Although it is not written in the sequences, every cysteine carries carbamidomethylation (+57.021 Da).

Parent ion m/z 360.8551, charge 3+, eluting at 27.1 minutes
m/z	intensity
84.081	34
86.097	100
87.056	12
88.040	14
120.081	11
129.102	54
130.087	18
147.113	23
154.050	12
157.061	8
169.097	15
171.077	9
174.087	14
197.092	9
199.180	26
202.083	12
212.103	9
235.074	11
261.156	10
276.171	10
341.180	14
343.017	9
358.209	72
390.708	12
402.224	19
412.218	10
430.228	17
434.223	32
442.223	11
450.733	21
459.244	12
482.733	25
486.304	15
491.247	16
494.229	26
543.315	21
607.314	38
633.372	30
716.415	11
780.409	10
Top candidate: VNSM(+15.99)FKPNK
Assignment confidence: 0.99
Other possibilities: nothing close
Modifications: oxidation on M4 | Elemental formula: C47H77N13O14S | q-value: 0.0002 | Neutral mass: 1079.543 Da | Order not fixed by the main ion series: none
Labelled peaks:
- immonium K-NH3, 84.081
- immonium N, 87.056
- immonium F, 120.081
- y(1)-H2O, 129.102
- y(1)-NH3, 130.087
- y(1), 147.113
- b(2)-NH3, 197.092
- y(2), 261.156
- y(3)-NH3, 341.180
- y(3), 358.209
- y(6)²⁺, 390.708
- y(7)-CH4SO²⁺, 402.224
- y(7)²⁺, 434.223
- y(8)-CH4SO²⁺, 459.244
- y(8)-NH3²⁺, 482.733
- y(4), 486.304
- y(8)²⁺, 491.247
- y(5), 633.372
- y(6), 780.409

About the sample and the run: Taxon: Segatella baroniae B14. Sample conditions: strain: B14; material: cells; medium: M2-B. The protein sample was treated with trypsin for digestion. Spectra were recorded on Q Exactive HF using HCD fragmentation.